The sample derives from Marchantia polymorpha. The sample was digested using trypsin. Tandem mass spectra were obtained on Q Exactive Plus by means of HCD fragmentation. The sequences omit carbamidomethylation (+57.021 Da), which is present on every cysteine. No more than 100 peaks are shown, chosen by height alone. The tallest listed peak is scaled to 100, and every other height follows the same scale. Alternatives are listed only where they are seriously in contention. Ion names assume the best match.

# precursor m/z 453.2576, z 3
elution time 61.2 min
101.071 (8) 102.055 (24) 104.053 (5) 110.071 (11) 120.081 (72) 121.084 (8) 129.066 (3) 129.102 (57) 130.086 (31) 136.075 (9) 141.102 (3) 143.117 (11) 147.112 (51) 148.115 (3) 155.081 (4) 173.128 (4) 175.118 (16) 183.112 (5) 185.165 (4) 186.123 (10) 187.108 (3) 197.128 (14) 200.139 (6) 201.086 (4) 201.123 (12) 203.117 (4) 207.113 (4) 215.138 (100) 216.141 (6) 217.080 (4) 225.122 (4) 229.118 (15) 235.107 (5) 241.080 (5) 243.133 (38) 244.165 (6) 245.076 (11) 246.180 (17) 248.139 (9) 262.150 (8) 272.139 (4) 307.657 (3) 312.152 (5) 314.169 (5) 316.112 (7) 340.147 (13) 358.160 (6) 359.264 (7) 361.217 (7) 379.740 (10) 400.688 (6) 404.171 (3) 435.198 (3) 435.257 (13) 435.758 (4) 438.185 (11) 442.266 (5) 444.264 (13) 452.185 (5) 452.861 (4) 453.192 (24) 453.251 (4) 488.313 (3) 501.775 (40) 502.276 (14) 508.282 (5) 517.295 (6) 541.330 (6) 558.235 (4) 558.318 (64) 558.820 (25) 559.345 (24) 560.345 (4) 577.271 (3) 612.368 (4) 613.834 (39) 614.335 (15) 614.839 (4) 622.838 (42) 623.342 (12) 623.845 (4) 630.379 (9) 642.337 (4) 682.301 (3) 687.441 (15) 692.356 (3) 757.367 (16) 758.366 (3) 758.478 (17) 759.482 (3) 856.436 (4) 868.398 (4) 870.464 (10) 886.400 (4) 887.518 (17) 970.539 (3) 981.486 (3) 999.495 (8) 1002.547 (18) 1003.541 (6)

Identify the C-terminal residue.
Residue: lysine (K).

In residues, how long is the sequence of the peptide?
Length: 12 residues.

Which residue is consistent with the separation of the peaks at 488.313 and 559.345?
The interval measures 71.032 and matches alanine (A), residue mass 71.037.

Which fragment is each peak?
147.112 y1 +K | 246.180 y2 +V | 359.264 y3 +I | 488.313 y4 +E | 559.345 y5 +A | 687.441 y6 +K | 758.478 y7 +A | 379.740 y7^2 | 887.518 y8 +E | 444.264 y8^2 | 1002.547 y9 +D | 501.775 y9^2 | 558.318 y10^2 +L | 622.838 y11^2 +E | 243.133 b2 +LE | 870.464 b8 | 999.495 b9 +E | 129.102 y1-H2O | 130.086 y1-NH3 | 541.330 y5-H2O | 435.257 y8-H2O^2 | 613.834 y11-H2O^2 | 225.122 b2-H2O | 981.486 b9-H2O | 215.138 a2 | 200.139 internal AK | 201.086 internal EA | 201.123 internal LD-CO | 217.080 internal DE-CO | 229.118 internal LD | 245.076 internal DE | 314.169 internal AEI | 316.112 internal DEA | 340.147 internal ELD-H2O | 358.160 internal ELD | 442.266 internal KAEI | 102.055 imm. E | 148.115 y1 isotope | 216.141 a2 isotope | 435.758 y8-H2O^2 isotope | 502.276 y9^2 isotope | 558.820 y10^2 isotope | 560.345 y5 isotope | 614.335 y11-H2O^2 isotope | 614.839 y11-H2O^2 2nd isotope | 623.342 y11^2 isotope | 623.845 y11^2 2nd isotope | 759.482 y7 isotope

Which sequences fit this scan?
LELDEAKAEIVK (99%)

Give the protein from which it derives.
Uncharacterized protein (AXG93_3256s1110, A0A176VM78), residues 825 to 836; number of other genes with the same peptide: 1.

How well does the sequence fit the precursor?
Expected m/z 453.2573; deviation +0.7 ppm.

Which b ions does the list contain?
b2, b8 and b9.

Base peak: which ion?
The signal at m/z 215.138 corresponds to a2, namely the first 2 residues (LE), charge 1+, minus CO.